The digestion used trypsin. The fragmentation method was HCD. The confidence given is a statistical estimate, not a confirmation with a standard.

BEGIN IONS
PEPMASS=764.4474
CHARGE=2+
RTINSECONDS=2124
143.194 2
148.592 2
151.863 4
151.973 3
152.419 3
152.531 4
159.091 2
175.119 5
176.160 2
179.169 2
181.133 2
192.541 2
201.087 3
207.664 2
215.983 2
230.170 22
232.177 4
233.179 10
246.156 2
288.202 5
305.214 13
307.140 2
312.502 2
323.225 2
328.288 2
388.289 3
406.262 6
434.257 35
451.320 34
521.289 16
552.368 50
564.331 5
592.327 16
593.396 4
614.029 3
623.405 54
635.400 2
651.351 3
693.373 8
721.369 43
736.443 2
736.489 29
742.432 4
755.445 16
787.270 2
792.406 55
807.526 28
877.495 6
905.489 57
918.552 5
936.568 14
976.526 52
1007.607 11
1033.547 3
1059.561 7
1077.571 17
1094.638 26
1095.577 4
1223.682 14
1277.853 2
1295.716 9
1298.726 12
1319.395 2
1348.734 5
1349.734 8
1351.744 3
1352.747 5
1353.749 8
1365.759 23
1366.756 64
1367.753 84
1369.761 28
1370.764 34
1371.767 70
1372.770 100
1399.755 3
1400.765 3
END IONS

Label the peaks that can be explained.
451.32 is y1 | 552.37 is y2 | 623.41 is y3 | 736.49 is y4 | 807.53 is y5 | 936.57 is y6 | 1007.61 is y7 | 1094.64 is y8 | 434.26 is b1 | 521.29 is b2 | 592.33 is b3 | 721.37 is b4 | 792.41 is b5 | 905.49 is b6 | 976.53 is b7 | 1077.57 is b8 | 918.55 is y6-H2O | 1059.56 is b8-H2O | 406.26 is a1 | 564.33 is a3 | 693.37 is a4 | 877.50 is a6 | 755.45 is p-H2O++ | 201.09 is internal AE | 305.21 is tag ion

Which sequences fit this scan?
{"(+304.21)-ESAEALATK(+304.21)": 0.99}

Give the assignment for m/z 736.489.
m/z: 736.489 | Ion: y4 | Description: the last 4 residues (LATK), charge 1+